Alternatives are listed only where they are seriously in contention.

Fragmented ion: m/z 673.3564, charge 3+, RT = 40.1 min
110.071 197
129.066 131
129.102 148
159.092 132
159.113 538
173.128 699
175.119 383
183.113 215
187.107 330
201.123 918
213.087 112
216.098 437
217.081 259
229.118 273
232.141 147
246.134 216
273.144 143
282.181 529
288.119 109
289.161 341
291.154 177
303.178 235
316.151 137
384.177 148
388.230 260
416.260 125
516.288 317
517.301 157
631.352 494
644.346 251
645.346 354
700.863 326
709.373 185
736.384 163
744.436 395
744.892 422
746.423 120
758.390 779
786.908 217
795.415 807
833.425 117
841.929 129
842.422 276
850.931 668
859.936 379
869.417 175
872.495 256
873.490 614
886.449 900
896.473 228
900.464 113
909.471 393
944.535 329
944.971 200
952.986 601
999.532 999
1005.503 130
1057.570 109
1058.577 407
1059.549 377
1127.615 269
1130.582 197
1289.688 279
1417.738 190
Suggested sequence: unknown
Precursor neutral mass: 2017.047 Da

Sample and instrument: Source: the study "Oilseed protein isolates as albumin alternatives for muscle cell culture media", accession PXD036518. Sample conditions: organism: Brassica napus; material: rapeseed protein isolate; extract: alkaline extraction, acid precipitation, soluble at pH 7.2, ultrafiltration 3 kDa. Peptides were produced with trypsin as the protease. Instrument: Orbitrap Exploris 480, HCD.